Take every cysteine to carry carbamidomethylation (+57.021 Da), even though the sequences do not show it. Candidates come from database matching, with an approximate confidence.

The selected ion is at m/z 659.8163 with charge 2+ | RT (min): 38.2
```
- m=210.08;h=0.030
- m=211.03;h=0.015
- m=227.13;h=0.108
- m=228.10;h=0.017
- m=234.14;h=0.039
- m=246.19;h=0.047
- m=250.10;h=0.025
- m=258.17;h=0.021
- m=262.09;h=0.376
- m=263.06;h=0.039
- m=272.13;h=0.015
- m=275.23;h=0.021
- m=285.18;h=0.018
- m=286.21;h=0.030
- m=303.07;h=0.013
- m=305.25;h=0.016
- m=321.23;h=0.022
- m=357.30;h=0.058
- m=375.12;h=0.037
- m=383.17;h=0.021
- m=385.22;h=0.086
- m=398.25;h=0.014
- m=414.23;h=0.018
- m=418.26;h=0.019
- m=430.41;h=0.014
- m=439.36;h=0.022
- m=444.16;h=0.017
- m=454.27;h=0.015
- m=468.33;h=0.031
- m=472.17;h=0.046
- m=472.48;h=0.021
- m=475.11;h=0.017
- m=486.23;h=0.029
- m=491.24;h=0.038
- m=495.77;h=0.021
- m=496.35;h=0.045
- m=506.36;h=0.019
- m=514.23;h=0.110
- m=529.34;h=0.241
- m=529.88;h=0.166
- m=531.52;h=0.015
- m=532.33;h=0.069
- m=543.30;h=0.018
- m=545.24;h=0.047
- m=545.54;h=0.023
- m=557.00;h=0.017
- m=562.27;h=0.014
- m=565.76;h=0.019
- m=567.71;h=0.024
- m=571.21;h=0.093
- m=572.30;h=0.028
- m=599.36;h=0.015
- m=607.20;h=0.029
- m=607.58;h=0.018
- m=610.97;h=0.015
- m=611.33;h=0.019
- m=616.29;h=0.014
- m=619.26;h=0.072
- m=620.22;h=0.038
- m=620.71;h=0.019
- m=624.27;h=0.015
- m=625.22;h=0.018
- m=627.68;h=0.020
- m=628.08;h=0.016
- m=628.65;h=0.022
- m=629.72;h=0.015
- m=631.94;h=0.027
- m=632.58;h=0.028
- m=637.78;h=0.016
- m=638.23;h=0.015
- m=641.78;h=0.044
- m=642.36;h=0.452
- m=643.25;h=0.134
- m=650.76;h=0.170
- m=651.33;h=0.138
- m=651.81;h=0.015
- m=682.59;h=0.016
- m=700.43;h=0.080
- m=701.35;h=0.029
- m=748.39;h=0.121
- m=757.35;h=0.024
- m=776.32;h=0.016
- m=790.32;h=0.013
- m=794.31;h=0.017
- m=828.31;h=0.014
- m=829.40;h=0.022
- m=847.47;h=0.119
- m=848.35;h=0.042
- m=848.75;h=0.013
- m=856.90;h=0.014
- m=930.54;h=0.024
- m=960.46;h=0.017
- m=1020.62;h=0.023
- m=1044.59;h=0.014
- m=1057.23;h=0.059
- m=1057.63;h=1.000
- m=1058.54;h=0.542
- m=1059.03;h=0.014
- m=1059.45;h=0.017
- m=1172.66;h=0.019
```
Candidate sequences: {"TCPIVEGASEGAK": "almost certain"}
Formula: C54H91N15O21S; Calculated monoisotopic mass: 1317.6235 Da; Mass error: -4.1 ppm; Matched intensity: 54%; Backbone bonds with an ion: 7 of 12; Measured neutral mass: 1317.618 Da; Specificity: one end was not made by the enzyme; Order not shown by the fragments: T1-C2, P3-I4, S9-E10, G11-K13
Matched peaks:
* 275.23 = y(3)
* 491.24 = y(5)
* 619.26 = y(7)
* 748.39 = y(8)
* 847.47 = y(9)
* 1057.63 = y(11)
* 529.34 = y(11)++
* 262.09 = b(2)
* 472.17 = b(4)
* 571.21 = b(5)
* 700.43 = b(6)
* 757.35 = b(7)
* 258.17 = y(3)-NH3
* 545.24 = y(6)-NH3
* 829.40 = y(9)-H2O
* 234.14 = a(2)
* 650.76 = precursor-H2O++
* 572.30 = b(5) 13C
* 620.22 = y(7) 13C
* 701.35 = b(6) 13C
* 848.35 = y(9) 13C
* 1058.54 = y(11) 13C

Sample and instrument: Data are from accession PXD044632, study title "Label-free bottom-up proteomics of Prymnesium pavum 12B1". The sample material stems from Prymnesium parvum. The proteins were cleaved with trypsin. For these measurements the instrument was Orbitrap Fusion and fragmentation was done by CID. Low-resolution MS/MS; allow 0.5 m/z on fragment masses.